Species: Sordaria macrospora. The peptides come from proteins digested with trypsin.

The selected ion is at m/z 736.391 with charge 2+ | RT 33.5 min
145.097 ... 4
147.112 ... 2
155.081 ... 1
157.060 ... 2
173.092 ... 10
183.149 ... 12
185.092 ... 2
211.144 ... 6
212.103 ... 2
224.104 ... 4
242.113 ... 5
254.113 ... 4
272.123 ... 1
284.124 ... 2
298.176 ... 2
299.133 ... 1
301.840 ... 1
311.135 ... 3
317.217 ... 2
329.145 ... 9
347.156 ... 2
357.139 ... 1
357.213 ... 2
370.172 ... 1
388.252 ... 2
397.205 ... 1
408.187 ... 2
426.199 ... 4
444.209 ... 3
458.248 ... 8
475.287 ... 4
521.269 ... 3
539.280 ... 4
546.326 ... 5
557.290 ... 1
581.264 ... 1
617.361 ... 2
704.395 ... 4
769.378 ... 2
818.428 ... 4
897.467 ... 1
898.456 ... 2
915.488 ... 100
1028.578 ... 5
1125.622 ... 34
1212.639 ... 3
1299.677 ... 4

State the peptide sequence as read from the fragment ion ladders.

Taking the precursor at m/z 736.391 with its charge of 2+, we get a neutral mass of 1470.767 Da.

y ions: C-terminus first, starting mass water plus a proton (19.018):
y1 147.112: +128.094 = K
y3 317.217: +170.105 = possibly A + V, or G + L/I
y4 388.252: +71.035 = A
y5 475.287: +87.035 = S
y6 546.326: +71.039 = A
y7 617.361: +71.035 = A
y8 704.395: +87.034 = S
y9 818.428: +114.033 = N
y10 915.488: +97.060 = P
y11 1028.578: +113.090 = L/I
y12 1125.622: +97.044 = P
y13 1212.639: +87.017 = S
y14 1299.677: +87.038 = S
Step from the final y ion to the whole peptide (MH+): 172.10 = possibly A + T

b series, reading in from the N-terminus, initial value a proton (1.007):
b2 173.092: +172.085 = possibly A + T
b4 347.156: +174.064 = a gap consistent with S + S
b5 444.209: +97.053 = P
b6 557.290: +113.081 = L/I

These singly charged ions give only part of the sequence: [172.085 Da]SSPLPNSAASA[170.105 Da]K. Leu and Ile weigh the same, so both are written L.

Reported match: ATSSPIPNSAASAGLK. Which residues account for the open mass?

172.085 Da is AT, whose residues add up to 172.085.
170.105 Da is GL, whose residues add up to 170.106.
Peptide mass: 1470.768 Da (calculated).

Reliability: 99%
Marked peaks: {"y1 +K": 147.112, "y3 +GL": 317.217, "y4 +A": 388.252, "y5 +S": 475.287, "y6 +A": 546.326, "y7 +A": 617.361, "y8 +S": 704.395, "y9 +N": 818.428, "y10 +P": 915.488, "y10²⁺": 458.248, "y11 +I": 1028.578, "y12 +P": 1125.622, "y13 +S": 1212.639, "y14 +S": 1299.677, "b2 +AT": 173.092, "b4 +SS": 347.156, "b5 +P": 444.209, "b6 +I": 557.290, "y10-H2O": 897.467, "y10-NH3": 898.456, "b2-H2O": 155.081, "b3-H2O": 242.113, "b4-H2O": 329.145, "b5-H2O": 426.199, "b6-H2O": 539.280, "a2": 145.097, "int(PI-CO)": 183.149, "int(SP)": 185.092, "int(PI)": 211.144, "int(PN)": 212.103, "int(SSP-H2O)": 254.113, "int(SSP)": 272.123, "int(SPI)": 298.176, "int(PNS)": 299.133, "int(PNSA)": 370.172}